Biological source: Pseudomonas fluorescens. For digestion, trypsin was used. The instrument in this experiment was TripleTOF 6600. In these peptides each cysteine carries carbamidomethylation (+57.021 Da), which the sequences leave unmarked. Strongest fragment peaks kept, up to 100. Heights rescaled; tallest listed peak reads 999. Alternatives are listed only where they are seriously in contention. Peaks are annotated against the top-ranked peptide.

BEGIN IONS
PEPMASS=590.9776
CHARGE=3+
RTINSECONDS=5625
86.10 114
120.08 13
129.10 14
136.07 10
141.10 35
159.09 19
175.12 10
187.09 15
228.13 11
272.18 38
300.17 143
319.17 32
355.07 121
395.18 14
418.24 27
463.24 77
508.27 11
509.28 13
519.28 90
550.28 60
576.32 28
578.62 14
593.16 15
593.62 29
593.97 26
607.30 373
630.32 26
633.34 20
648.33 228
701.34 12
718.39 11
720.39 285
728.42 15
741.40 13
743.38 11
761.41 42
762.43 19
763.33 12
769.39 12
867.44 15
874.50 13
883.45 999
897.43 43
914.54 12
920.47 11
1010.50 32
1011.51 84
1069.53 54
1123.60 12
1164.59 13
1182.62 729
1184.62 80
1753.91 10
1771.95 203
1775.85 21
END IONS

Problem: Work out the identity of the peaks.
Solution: 648.33 is y6 | 86.10 is immonium L/I | 519.28 is y5 | 897.43 is b7 | 761.41 is y7 | 319.17 is y3 | 1010.50 is b8 | 418.24 is y4 | 630.32 is y6-H2O | 159.09 is immonium W | 395.18 is b3 | 874.50 is y8 | 1123.60 is b9 | 508.27 is b4 | 175.12 is y1 | 136.07 is immonium Y

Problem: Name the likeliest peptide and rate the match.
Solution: WAHLPYELLETVSGR
Estimated probability: 0.99